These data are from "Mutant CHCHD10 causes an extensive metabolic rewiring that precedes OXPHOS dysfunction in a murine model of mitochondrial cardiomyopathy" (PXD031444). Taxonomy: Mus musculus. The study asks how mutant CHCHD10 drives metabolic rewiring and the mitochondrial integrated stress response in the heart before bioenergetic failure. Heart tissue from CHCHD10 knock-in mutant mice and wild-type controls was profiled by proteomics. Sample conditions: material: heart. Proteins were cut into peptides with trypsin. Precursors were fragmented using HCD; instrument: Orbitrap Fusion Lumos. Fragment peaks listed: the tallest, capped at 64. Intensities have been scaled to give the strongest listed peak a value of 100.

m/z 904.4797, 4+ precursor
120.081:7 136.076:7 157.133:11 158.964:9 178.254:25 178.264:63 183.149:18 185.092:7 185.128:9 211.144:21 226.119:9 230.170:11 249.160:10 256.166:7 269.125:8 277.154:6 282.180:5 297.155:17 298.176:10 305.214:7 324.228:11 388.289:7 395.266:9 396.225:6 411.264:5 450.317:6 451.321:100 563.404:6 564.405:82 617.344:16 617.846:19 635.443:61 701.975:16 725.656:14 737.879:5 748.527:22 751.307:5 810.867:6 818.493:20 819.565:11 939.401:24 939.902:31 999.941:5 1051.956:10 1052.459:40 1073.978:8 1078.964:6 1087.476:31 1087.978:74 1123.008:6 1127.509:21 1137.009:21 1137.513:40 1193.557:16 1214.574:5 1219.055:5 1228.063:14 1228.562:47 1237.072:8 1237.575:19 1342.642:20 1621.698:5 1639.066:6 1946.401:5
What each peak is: 451.32 (y1 +K(+304.21)), 564.41 (y2 +L), 635.44 (y3 +A), 748.53 (y4 +I), 819.57 (y5 +A), 277.15 (b2 +LY), 1127.51 (b9), 939.40 (b16^2), 1051.96 (b18^2 +PQ), 1087.48 (b19^2 +A), 1137.01 (b20^2 +V), 1193.56 (b21^2 +L), 1237.07 (b22^2 +S), 1078.96 (b19-17^2), 1228.06 (b22-18^2), 1228.56 (b22-17^2), 249.16 (a2), 157.13 (int. IA-28), 183.15 (int. PL-28), 185.09 (int. PS), 185.13 (int. IA), 211.14 (int. PL), 226.12 (int. PQ), 256.17 (int. AIA), 297.16 (int. PQA), 298.18 (int. LSP), 324.23 (int. PLI), 395.27 (int. PLIA), 396.23 (int. PQAV), 411.26 (int. LSPL), 136.08 (imm Y), 305.21 (whole tag), 939.90 (b16^2 M+1), 1087.98 (b19^2 M+1), 1137.51 (b20^2 M+1), 1237.58 (b22^2 M+1)
Likeliest peptide: LYAESYERDPSGHDQEPQAVLSPLIAIALK(+304.21)
How sure: fairly confident, 90%
Mods: a TMTpro tag on K30
Formula: C156[13C]7H257N39[15N]2O51
Precursor error: -1.5 ppm
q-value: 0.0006
Protein: Phosphoglucomutase-like protein 5 (Pgm5, Q8BZF8)
Taxon: Mus musculus
Order not fixed by the main ion series: L1-Y2, A3-D9, P10-E16, P17-Q18, P23-I25